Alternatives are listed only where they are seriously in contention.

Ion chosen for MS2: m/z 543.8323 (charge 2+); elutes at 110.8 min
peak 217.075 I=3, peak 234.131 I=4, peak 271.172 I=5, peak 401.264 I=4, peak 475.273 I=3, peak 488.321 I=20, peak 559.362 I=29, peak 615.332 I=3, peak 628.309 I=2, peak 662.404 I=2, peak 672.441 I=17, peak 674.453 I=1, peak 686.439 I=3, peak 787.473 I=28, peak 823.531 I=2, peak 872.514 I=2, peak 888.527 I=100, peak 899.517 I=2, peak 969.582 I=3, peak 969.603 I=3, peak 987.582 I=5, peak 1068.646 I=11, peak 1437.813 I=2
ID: VVTDLASIIR (99%)
Chemical formula: C48H87N13O15
Precursor error: +5.1 ppm
Cleavages seen: 6 of 9
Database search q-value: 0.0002
Order taken from the database: S7-R10
Marked peaks: 271.17 = y2-NH3, 488.32 = y4, 559.36 = y5, 672.44 = y6, 787.47 = y7, 888.53 = y8, 969.58 = y9-H2O, 987.58 = y9

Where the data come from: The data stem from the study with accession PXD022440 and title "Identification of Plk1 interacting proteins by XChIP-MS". Organism of origin: Xenopus laevis. Sample details: material: chromatin immunoprecipitate from sperm nuclei replicated in egg extract; extract: formaldehyde cross-linked chromatin immunoprecipitation, in-gel tryptic digest. Protease: trypsin. Measurements were performed with TripleTOF 4600 as the instrument.